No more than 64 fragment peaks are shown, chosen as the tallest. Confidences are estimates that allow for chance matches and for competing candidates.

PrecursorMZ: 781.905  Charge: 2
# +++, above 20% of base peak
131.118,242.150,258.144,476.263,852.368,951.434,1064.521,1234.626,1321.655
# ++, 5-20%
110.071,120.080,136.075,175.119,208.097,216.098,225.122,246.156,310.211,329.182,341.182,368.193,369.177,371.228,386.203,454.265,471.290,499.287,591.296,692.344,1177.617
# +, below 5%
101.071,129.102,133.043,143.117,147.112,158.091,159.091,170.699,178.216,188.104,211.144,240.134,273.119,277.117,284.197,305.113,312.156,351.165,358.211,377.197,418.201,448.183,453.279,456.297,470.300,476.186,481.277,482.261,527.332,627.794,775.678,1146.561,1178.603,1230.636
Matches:
* LQSGILVC[Carbamidomethyl]TDVMAR (confidence 0.99)
Theoretical neutral mass: 1561.7956 Da
Share of listed intensity explained: 81%
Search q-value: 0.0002
Observed mass: 1561.795 Da
Order taken from the database: L1-Q2
Ions assigned:
| m/z | ion |
|---|---|
| 1064.521 | y9 |
| 1321.655 | y12 |
| 951.434 | y8 |
| 852.368 | y7 |
| 242.150 | b2 |
| 476.263 | y4 |
| 258.144 | internal SGI |
| 1234.626 | y11 |
| 225.122 | b2-17 |
| 175.119 | y1 |
| 386.203 | b4 |
| 369.177 | b4-17 |
| 371.228 | internal SGIL |
| 692.344 | y6 |
| 368.193 | b4-18 |
| 471.290 | a5 |
| 329.182 | b3 |
| 216.098 | internal QS |
| 499.287 | b5 |
| 246.156 | y2 |
| 591.296 | y5 |
| 377.197 | y3 |
| 284.197 | internal GIL |
| 101.071 | imm Q |
| 273.119 | internal QSG |
| 482.261 | b5-17 |
| 481.277 | b5-18 |
| 312.156 | b3-17 |
| 358.211 | a4 |
| 240.134 | internal SGI-18 |
| 158.091 | y1-17 |
| 188.104 | internal QS-28 |
| 133.043 | imm C(cam) |

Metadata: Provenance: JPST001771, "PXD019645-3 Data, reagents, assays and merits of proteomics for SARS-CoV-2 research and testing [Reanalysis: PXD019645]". Sample conditions: material: cells. Proteins were digested with trypsin. Spectrometer: Orbitrap Fusion Lumos.